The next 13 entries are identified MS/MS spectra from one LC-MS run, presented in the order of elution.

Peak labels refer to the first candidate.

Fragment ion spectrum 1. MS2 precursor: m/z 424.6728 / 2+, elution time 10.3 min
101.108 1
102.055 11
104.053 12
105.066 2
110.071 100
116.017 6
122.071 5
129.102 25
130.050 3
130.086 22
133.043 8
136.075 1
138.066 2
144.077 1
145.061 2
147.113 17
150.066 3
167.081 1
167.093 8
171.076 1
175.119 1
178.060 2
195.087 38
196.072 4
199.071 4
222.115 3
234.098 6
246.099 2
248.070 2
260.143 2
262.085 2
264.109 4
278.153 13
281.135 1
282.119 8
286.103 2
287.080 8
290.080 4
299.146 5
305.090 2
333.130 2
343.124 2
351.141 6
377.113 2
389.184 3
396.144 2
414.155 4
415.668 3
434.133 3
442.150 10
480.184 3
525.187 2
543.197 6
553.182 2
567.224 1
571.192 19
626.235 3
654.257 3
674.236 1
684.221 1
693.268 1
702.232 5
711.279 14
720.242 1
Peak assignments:
147.11 y1
278.15 y2
567.22 y4
654.26 y5
711.28 y6
195.09 b2
282.12 b3
442.15 b4
571.19 b5
286.10 b5(2+)
702.23 b6
129.10 y1-H2O
130.09 y1-NH3
260.14 y2-H2O
389.18 y3-H2O
693.27 y6-H2O
264.11 b3-H2O
553.18 b5-H2O
684.22 b6-H2O
167.09 a2
414.16 a4
543.20 a5
674.24 a6
415.67 prec-H2O(2+)
145.06 int. GS
248.07 int. SC[Carbamidomethyl]
262.09 int. C[Carbamidomethyl]E-CO
287.08 int. GSC[Carbamidomethyl]-H2O
290.08 int. C[Carbamidomethyl]E
305.09 int. GSC[Carbamidomethyl]
377.11 int. SC[Carbamidomethyl]E
434.13 int. GSC[Carbamidomethyl]E
101.11 imm(K)
102.06 imm(E)
104.05 imm(M)
110.07 imm(H)
133.04 imm(C(cam))
Assignment: HGSC[Carbamidomethyl]EMK, 99%
Modifications: carbamidomethylation on C4

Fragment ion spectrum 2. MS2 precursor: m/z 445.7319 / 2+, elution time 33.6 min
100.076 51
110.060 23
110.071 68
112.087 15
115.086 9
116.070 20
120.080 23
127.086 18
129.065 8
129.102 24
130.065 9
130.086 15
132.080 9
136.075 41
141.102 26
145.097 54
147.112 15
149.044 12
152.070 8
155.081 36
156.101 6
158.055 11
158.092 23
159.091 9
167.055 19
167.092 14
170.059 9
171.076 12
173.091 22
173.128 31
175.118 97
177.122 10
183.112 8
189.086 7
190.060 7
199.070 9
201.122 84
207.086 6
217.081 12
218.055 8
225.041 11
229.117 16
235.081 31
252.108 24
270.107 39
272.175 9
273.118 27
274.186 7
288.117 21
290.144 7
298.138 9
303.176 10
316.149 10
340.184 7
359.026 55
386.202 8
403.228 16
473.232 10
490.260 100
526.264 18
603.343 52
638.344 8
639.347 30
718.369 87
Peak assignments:
175.12 y1
290.14 y2
403.23 y3
490.26 y4
603.34 y5
718.37 y6
173.09 b2
288.12 b3
158.09 y1-NH3
273.12 y2-NH3
386.20 y3-NH3
473.23 y4-NH3
155.08 b2-H2O
270.11 b3-H2O
145.10 a2
298.14 int. DIS-H2O
316.15 int. DIS
112.09 imm(R-NH3)
Assignment: ATDISLDR, 99%
Modifications: none

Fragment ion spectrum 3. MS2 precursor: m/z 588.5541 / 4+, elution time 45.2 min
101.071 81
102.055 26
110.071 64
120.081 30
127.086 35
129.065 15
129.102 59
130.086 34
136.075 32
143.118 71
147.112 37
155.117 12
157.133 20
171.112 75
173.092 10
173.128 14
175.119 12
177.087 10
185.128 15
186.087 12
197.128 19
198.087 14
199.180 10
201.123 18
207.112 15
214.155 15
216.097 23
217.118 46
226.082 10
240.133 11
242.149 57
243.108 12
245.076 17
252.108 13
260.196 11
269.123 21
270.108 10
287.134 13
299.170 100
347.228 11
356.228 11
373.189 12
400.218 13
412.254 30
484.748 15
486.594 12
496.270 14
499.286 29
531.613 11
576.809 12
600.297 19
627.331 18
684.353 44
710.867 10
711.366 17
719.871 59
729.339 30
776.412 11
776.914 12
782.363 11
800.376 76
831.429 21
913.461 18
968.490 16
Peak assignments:
147.11 y1
260.20 y2
347.23 y3
831.43 y7
968.49 y8
484.75 y8(2+)
576.81 y10(2+)
627.33 y11(2+)
684.35 y12(2+)
719.87 y13(2+)
776.41 y14(2+)
356.23 b3
600.30 b5
729.34 b6
800.38 b7
913.46 b8
129.10 y1-H2O
130.09 y1-NH3
710.87 y13-H2O(2+)
240.13 b2-NH3
120.08 b2-H2O(2+)
782.36 b7-H2O
269.12 int. ANT-H2O
287.13 int. ANT
299.17 int. LAN
400.22 int. LANT
101.07 imm(Q)
102.06 imm(E)
110.07 imm(H)
711.37 y13-H2O(2+)+i
776.91 y14(2+)+i
Assignment: KQVEDEALANTALHNQNQSLK, 99%
Modifications: none

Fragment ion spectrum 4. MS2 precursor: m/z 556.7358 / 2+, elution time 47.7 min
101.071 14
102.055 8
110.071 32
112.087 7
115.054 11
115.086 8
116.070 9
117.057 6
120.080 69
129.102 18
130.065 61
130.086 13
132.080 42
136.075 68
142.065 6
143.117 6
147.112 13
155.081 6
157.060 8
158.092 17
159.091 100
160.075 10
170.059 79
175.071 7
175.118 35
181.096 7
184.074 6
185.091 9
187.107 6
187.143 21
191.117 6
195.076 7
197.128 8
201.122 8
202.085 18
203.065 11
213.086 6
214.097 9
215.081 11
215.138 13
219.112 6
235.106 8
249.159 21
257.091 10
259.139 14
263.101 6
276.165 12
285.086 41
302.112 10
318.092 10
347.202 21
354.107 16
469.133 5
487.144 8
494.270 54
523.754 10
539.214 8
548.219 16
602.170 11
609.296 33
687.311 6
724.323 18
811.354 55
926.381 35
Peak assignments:
175.12 y1
276.17 y2
347.20 y3
494.27 y4
609.30 y5
724.32 y6
811.35 y7
926.38 y8
302.11 b2
158.09 y1-NH3
259.14 y2-NH3
548.22 prec-NH3(2+)
318.09 int. DSD
112.09 imm(R-NH3)
120.08 imm(F)
159.09 imm(W)
Assignment: WDSDDFATR, 99%
Modifications: none

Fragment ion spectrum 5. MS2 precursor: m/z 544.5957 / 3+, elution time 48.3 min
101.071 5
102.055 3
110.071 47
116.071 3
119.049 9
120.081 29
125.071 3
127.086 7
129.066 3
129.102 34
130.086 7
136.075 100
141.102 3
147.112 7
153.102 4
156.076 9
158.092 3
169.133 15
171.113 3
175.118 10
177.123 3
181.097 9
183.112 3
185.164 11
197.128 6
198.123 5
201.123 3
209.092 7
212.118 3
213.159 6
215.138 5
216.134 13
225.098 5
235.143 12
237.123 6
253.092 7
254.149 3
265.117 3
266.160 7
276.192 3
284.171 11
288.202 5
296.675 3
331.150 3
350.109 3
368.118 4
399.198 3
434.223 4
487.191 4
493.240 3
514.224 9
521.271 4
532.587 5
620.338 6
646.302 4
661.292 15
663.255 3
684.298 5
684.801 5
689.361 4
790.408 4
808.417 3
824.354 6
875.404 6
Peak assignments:
147.11 y1
284.17 y2
399.20 y3
514.22 y4
661.29 y5
331.15 y5(2+)
824.35 y6
209.09 b2
521.27 b5
620.34 b6
808.42 b8
129.10 y1-H2O
130.09 y1-NH3
266.16 y2-H2O
689.36 b7-H2O
790.41 b8-H2O
181.10 a2
169.13 int. PV-CO
197.13 int. PV
198.12 int. SK-H2O
216.13 int. SK
225.10 int. DH-CO
237.12 int. TY-CO
253.09 int. DH
265.12 int. TY
368.12 int. DDH
101.07 imm(Q)
110.07 imm(H)
120.08 imm(F)
136.08 imm(Y)
Assignment: [Gln->pyro-Glu]-QPSKPVSTYFDDHK, 99%
Modifications: cyclisation to pyroglutamate on the N-terminus

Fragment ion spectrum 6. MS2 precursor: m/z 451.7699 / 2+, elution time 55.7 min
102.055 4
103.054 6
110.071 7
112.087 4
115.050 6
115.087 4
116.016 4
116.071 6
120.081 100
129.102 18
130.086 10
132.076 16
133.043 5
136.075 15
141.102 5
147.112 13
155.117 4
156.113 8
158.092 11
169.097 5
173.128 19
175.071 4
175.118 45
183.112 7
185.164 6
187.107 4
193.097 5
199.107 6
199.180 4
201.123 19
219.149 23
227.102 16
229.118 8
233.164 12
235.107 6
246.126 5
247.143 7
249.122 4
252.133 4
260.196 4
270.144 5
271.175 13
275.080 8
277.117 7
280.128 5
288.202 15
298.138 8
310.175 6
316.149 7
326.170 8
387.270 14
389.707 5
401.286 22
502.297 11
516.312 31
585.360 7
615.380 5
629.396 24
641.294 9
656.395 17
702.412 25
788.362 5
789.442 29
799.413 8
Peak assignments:
175.12 y1
288.20 y2
387.27 y3
502.30 y4
615.38 y5
702.41 y6
789.44 y7
201.12 b2
158.09 y1-NH3
271.18 y2-NH3
183.11 b2-H2O
270.14 b3-H2O
173.13 a2
298.14 int. SLD-H2O
316.15 int. SLD
112.09 imm(R-NH3)
Assignment: ISSLDVLR, 99%
Modifications: none

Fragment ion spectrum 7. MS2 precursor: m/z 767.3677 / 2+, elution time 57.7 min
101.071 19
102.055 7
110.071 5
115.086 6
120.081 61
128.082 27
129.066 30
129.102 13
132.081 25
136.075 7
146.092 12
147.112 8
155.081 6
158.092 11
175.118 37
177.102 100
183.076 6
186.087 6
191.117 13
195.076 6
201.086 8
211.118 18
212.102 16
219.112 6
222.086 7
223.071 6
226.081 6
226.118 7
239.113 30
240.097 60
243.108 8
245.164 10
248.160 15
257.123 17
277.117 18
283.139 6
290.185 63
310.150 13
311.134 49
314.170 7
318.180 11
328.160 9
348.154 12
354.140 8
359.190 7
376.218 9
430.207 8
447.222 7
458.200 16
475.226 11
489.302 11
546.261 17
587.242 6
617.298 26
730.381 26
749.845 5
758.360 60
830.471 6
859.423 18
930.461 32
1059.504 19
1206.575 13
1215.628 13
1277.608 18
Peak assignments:
175.12 y1
546.26 y5
617.30 y6
730.38 y7
859.42 y8
930.46 y9
1206.58 y11
1277.61 y12
257.12 b2
328.16 b3
475.23 b4
1059.50 b10
158.09 y1-NH3
239.11 b2-H2O
240.10 b2-NH3
310.15 b3-H2O
311.13 b3-NH3
458.20 b4-NH3
587.24 b5-NH3
101.07 a1
758.36 prec-H2O(2+)
183.08 int. EA-H2O
186.09 int. AN
191.12 int. AF-CO
201.09 int. EA
219.11 int. AF
277.12 int. FE
314.17 int. AEL
348.15 int. AFE
102.06 imm(E)
120.08 imm(F)
Assignment: QQAFEAELAANADR, 99%
Modifications: none

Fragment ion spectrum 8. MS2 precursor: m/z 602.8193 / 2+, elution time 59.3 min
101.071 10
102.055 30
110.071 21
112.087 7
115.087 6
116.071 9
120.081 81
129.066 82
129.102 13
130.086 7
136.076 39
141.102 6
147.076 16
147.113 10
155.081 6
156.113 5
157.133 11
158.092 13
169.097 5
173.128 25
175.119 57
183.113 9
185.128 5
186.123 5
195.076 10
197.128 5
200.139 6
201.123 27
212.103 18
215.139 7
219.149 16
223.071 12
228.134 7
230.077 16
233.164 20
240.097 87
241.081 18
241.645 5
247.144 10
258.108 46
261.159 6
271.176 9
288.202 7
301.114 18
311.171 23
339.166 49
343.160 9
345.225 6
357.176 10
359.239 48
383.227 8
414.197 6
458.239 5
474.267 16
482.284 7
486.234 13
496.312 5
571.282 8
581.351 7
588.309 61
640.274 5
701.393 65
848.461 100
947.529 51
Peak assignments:
175.12 y1
288.20 y2
359.24 y3
474.27 y4
588.31 y5
701.39 y6
848.46 y7
947.53 y8
258.11 b2
357.18 b3
158.09 y1-NH3
271.18 y2-NH3
571.28 y5-NH3
240.10 b2-H2O
241.08 b2-NH3
339.17 b3-H2O
486.23 b4-H2O
102.06 a1
157.13 int. AI-CO
185.13 int. AI
200.14 int. QV-CO
219.15 int. VF-CO
228.13 int. QV
230.08 int. ND
233.16 int. FI-CO
247.14 int. VF
261.16 int. FI
301.11 int. NDA
343.16 int. IND
414.20 int. INDA
101.07 imm(Q)
112.09 imm(R-NH3)
120.08 imm(F)
Assignment: EQVFINDAIR, 99%
Modifications: none

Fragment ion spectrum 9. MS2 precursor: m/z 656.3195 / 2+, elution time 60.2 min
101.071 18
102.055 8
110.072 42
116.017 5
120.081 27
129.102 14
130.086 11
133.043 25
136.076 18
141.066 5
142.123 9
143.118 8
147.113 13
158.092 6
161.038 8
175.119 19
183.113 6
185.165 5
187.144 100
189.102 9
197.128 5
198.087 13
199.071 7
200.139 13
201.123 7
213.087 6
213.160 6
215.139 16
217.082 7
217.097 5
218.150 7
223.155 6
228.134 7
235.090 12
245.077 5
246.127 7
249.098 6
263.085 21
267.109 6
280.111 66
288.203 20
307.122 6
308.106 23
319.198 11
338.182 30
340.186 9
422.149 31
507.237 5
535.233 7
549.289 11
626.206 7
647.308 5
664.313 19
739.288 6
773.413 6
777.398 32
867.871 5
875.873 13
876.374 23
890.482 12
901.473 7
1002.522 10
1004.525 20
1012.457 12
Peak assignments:
147.11 y1
218.15 y2
319.20 y3
549.29 y5
664.31 y6
777.40 y7
890.48 y8
1004.53 y9
308.11 b2
422.15 b3
535.23 b4
129.10 y1-H2O
130.09 y1-NH3
200.14 y2-H2O
201.12 y2-NH3
133.04 a1
280.11 a2
507.24 a4
647.31 prec-H2O(2+)
102.06 imm(E)
120.08 imm(F)
Assignment: C[Carbamidomethyl]FNIIDTETAK, 90%
Modifications: carbamidomethylation on C1

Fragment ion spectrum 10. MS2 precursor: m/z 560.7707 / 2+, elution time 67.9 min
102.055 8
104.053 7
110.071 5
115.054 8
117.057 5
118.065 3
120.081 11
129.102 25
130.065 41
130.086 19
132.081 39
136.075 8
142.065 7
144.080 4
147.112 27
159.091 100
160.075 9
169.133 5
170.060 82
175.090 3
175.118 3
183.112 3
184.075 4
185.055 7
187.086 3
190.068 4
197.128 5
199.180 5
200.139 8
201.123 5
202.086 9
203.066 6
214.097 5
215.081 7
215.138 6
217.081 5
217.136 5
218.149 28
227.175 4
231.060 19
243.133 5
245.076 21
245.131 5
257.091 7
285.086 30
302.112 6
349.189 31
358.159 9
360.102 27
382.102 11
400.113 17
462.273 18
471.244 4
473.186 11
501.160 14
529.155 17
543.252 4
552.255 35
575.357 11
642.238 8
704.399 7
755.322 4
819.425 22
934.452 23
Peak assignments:
147.11 y1
218.15 y2
349.19 y3
462.27 y4
575.36 y5
704.40 y6
819.43 y7
934.45 y8
302.11 b2
129.10 y1-H2O
130.09 y1-NH3
200.14 y2-H2O
201.12 y2-NH3
552.26 prec-NH3(2+)
358.16 int. DEI
360.10 int. DDE
471.24 int. DEII
473.19 int. DDEI
102.06 imm(E)
104.05 imm(M)
159.09 imm(W)
Assignment: WDDEIIMAK, 99%
Modifications: none

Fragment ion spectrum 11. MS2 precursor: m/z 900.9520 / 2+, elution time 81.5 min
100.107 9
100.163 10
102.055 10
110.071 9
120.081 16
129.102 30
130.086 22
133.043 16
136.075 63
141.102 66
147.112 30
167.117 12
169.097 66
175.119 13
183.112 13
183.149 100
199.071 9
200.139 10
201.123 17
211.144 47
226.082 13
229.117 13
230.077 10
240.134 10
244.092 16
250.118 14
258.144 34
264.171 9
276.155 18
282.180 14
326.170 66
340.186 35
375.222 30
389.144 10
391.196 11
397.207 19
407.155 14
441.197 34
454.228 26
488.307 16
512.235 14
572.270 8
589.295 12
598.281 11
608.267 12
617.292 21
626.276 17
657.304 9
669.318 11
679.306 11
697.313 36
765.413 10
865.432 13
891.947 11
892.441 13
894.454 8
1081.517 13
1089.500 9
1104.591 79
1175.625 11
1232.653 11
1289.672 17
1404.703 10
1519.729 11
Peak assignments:
147.11 y1
276.16 y2
375.22 y3
488.31 y4
765.41 y6
894.45 y7
1104.59 y9
1175.63 y10
1232.65 y11
1289.67 y12
1404.70 y13
1519.73 y14
865.43 y16(2+)
169.10 b2
282.18 b3
397.21 b4
512.24 b5
626.28 b7
697.31 b8
129.10 y1-H2O
130.09 y1-NH3
258.14 y2-H2O
264.17 b3-H2O
608.27 b7-H2O
679.31 b8-H2O
141.10 a2
598.28 a7
669.32 a8
891.95 prec-H2O(2+)
892.44 prec-NH3(2+)
183.15 int. PL-CO
201.12 int. LD-CO
211.14 int. PL
226.08 int. EN-H2O
229.12 int. LD
230.08 int. DGG
244.09 int. EN
326.17 int. PLD
340.19 int. PIE
389.14 int. ENY-H2O
391.20 int. NYI
407.16 int. ENY
441.20 int. PLDD
454.23 int. PIEN
617.29 int. PIENY
102.06 imm(E)
136.08 imm(Y)
Assignment: APLDDGGAPIENYIVEK, 99%
Modifications: none

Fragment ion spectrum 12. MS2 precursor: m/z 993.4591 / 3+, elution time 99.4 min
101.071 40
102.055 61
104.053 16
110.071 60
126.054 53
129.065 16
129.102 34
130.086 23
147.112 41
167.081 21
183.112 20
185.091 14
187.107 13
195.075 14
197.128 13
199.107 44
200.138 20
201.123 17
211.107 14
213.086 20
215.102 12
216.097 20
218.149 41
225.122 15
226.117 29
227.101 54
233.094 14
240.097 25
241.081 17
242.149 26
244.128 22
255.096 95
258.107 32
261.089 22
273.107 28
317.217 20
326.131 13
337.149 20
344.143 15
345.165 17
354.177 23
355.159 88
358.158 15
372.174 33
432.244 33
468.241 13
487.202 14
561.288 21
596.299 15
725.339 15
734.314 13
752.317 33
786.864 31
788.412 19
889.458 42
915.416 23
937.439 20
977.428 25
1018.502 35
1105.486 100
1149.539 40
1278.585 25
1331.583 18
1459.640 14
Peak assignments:
147.11 y1
218.15 y2
317.22 y3
432.24 y4
561.29 y5
788.41 y7
889.46 y8
1018.50 y9
1149.54 y10
1278.59 y11
937.44 y16(2+)
273.11 b2
372.17 b3
487.20 b4
752.32 b6
977.43 b8
1105.49 b9
1331.58 b11
1459.64 b12
786.86 b13(2+)
915.42 b15(2+)
129.10 y1-H2O
130.09 y1-NH3
200.14 y2-H2O
201.12 y2-NH3
255.10 b2-H2O
734.31 b6-H2O
187.11 int. VD-CO
199.11 int. PE-CO
215.10 int. VD
216.10 int. TN
226.12 int. PQ
227.10 int. PE
233.09 int. EM-CO
240.10 int. EQ-H2O
242.15 int. QL
258.11 int. EQ
261.09 int. EM
326.13 int. EVD-H2O
337.15 int. QPE-H2O
344.14 int. EVD
354.18 int. PQQ
355.16 int. QPE
358.16 int. LED
468.24 int. PEQL
596.30 int. PEQLQ
725.34 int. PEQLQE
101.07 imm(Q)
102.06 imm(E)
104.05 imm(M)
110.07 imm(H)
Assignment: [Acetyl]-TEVDQHPQQPEQLQEMETNLEDVAK, 99%
Modifications: acetylation on the N-terminus

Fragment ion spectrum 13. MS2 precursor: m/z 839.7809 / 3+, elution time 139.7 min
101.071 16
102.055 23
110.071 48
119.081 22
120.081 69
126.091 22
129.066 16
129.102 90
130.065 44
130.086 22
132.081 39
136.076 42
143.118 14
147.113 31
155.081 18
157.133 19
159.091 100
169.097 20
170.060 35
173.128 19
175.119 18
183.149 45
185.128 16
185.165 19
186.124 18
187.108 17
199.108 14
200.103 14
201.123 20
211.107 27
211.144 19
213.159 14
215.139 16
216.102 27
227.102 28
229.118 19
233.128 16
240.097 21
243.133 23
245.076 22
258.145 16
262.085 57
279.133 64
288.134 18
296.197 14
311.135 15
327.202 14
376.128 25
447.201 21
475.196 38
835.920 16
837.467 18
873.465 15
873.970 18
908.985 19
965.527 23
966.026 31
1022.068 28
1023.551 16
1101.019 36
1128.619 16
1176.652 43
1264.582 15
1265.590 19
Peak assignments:
175.12 y1
837.47 y8
1176.65 y11
873.47 y16(2+)
908.99 y17(2+)
965.53 y18(2+)
1022.07 y19(2+)
1128.62 y21(2+)
262.09 b2
376.13 b3
475.20 b4
447.20 a4
200.10 int. AAG
327.20 int. NVI
101.07 imm(Q)
102.06 imm(E)
110.07 imm(H)
873.97 y16(2+)+i
966.03 y18(2+)+i
Assignment: TC[Carbamidomethyl]NVIIALEQQAPEIAAGVHLNR, 90%
Modifications: carbamidomethylation on C2

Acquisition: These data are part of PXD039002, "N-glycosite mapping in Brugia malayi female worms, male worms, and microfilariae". Species sampled: Brugia malayi. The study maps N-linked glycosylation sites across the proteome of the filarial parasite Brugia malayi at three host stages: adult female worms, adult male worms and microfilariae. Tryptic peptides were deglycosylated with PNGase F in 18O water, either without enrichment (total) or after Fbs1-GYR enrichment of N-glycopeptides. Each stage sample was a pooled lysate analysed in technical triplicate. The protease here was trypsin. Instrument used: Q Exactive. Fragmentation used: HCD.